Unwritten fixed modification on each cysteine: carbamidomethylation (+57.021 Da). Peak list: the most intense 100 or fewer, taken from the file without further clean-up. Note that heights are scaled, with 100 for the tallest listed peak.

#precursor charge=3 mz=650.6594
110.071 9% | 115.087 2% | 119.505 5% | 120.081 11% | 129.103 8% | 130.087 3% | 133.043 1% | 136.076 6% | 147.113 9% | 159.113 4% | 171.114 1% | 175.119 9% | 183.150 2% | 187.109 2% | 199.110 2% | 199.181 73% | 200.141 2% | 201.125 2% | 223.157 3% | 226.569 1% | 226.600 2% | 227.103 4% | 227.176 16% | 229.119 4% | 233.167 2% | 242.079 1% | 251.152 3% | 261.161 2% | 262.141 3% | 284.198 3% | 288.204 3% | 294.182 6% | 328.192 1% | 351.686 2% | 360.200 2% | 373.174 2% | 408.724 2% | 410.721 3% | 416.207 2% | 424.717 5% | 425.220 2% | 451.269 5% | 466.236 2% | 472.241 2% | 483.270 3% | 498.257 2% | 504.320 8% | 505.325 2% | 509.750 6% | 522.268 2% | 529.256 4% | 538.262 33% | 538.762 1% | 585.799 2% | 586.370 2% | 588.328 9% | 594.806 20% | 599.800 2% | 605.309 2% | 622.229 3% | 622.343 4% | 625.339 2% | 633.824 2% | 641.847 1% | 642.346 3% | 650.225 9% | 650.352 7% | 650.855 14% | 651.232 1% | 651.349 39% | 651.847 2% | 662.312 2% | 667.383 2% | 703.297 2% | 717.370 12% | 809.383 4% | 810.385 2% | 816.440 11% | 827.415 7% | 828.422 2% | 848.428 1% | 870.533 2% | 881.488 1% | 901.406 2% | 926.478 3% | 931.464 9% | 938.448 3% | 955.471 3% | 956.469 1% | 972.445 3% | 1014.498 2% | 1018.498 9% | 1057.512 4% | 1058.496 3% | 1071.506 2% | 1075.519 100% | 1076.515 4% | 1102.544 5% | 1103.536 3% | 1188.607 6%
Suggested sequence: HLKENPEFQCYPIFK
Match probability: 99%
Alternatives: none
Formula: C91H132N22O24S
Monoisotopic mass: 1948.9506 Da
From protein: Magnesium-protoporphyrin IX monomethyl ester [oxidative] cyclase, chloroplastic (CRD1, Q9M591)
Residues: 233-247
Species: Arabidopsis thaliana
Observed mass: 1948.956 Da
Order taken from the database: H1-L2, K3-P6, P12-I13
Identified fragments:
110.07	immonium H
120.08	immonium F
129.10	y_1-H2O
130.09	y_1-NH3
133.04	immonium C(cam)
136.08	immonium Y
147.11	y_1
223.16	a_2
251.15	b_2
294.18	y_2
351.69	b_6-NH3^2
360.20	b_6^2
416.21	b_7-NH3^2
424.72	b_7^2
425.22	b_7^2 isotope
498.26	b_8^2
504.32	y_4
505.33	y_4 isotope
605.31	b_5-NH3
667.38	y_5
827.42	y_6
828.42	y_6 isotope
848.43	b_7
938.45	y_7-NH3
955.47	y_7
956.47	y_7 isotope
1102.54	y_8

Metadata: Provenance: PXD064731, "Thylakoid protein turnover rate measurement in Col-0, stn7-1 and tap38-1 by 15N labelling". The origin of the sample is Arabidopsis thaliana. The study asks how state transitions affect thylakoid protein turnover in Arabidopsis. In vivo 15N labelling was used to measure turnover rates in wild type Col-0 and in stn7-1 and tap38-1 knockout mutants, which are locked in State I and State II respectively. Only two wild-type runs, at labelling time points T0 and T1, are present here. Enzyme used for proteolysis: trypsin. The instrument in this experiment was Orbitrap Exploris 240; ions were fragmented by HCD.